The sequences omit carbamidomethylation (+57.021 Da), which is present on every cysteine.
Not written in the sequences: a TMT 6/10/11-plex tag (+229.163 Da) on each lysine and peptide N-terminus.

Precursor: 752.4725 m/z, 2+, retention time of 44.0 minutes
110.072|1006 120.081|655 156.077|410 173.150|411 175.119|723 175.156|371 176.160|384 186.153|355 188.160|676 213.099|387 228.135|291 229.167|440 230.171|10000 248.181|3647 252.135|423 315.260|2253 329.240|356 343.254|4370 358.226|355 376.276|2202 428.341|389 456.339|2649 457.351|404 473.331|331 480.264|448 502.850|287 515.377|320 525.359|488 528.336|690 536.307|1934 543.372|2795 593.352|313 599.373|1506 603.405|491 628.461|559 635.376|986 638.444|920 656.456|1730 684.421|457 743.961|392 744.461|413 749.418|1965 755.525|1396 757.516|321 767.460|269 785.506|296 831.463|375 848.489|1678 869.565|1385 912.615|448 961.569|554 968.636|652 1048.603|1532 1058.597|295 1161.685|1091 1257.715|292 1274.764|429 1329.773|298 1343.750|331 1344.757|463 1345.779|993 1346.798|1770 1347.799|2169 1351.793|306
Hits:
  LLSIVNVCK (confident, 99%)
Modifications: only the fixed ones
Theoretical neutral mass: 1502.9260 Da
Error: +2.9 ppm
Bond coverage: 8 of 8
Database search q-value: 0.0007
Species: Homo sapiens
Neutral mass: 1502.930 Da
Stretches of unproven order: none
Explained peaks: 230.171 cleaved tag, 315.260 a1, 343.254 b1, 376.276 y1, 428.341 a2, 456.339 b2, 515.377 a3, 525.359 b3-H2O, 536.307 y2, 543.372 b3, 628.461 a4, 635.376 y3, 638.444 b4-H2O, 656.456 b4, 743.961 prec-NH3^2, 744.461 prec-NH3^2 13C, 749.418 y4, 755.525 b5, 831.463 y5-NH3, 848.489 y5, 869.565 b6, 961.569 y6, 968.636 b7, 1048.603 y7, 1161.685 y8

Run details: Taxon: Homo sapiens. The sample: run type: fraction series; material: synovial tissue; mixed groups: rheumatoid arthritis pools and osteoarthritis pools; extract: high pH reversed-phase peptide fraction. The digest was prepared with trypsin. The spectra come from Q Exactive, and fragmentation was by HCD.